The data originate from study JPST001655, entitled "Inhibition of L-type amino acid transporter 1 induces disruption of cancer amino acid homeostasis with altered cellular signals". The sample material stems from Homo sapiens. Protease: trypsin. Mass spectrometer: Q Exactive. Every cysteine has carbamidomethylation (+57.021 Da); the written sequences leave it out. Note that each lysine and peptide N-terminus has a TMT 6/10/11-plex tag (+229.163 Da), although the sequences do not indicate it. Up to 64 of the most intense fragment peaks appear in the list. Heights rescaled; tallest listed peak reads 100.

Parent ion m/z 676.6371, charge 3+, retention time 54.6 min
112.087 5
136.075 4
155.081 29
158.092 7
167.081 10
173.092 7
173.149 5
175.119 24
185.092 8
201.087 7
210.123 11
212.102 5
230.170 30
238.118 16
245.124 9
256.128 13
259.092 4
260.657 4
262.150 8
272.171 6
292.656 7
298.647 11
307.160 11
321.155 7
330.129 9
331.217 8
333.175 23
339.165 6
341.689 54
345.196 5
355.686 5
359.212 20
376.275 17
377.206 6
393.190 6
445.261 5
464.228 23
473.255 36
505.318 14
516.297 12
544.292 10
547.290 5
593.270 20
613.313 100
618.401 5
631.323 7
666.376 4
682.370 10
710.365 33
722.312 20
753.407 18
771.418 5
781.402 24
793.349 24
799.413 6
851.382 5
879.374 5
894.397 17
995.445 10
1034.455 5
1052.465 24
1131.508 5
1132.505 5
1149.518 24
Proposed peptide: ENAS[Phospho]PAPGTTAEEAMSR, 99%
Modified residues: phosphorylation on S4
Chemical formula: C76[13C]4H132N22[15N]O34PS
Monoisotopic mass: 2026.8870 Da
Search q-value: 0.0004
Source protein: Large proline-rich protein BAG6 (BAG6, P46379)
Residues: 970-986
Protein's organism: Homo sapiens
Residues the ladder does not order: S4-A6
Fragment assignments: immonium R-NH3 at 112.087; PG internal at 155.081; y1-NH3 at 158.092; TA internal at 173.092; y1 at 175.119; AE internal at 201.087; tag ion at 230.170; PGT-H2O internal at 238.118; y2-NH3 at 245.124; PGT internal at 256.128; EE internal at 259.092; y2 at 262.150; AEE internal at 330.129; a1 at 331.217; b1 at 359.212; y3 at 393.190; a2 at 445.261; y4 at 464.228; b2 at 473.255; a3 at 516.297; b3 at 544.292; y5 at 593.270; b4-H3PO4 at 613.313; b5-H3PO4 at 710.365; y6 at 722.312; b6-H3PO4 at 781.402; y7 at 793.349; a6 at 851.382; b6 at 879.374; y8 at 894.397; y9 at 995.445; y10-H2O at 1034.455; y10 at 1052.465; y11-H2O at 1131.508; y11-H2O M+1 at 1132.505; y11 at 1149.518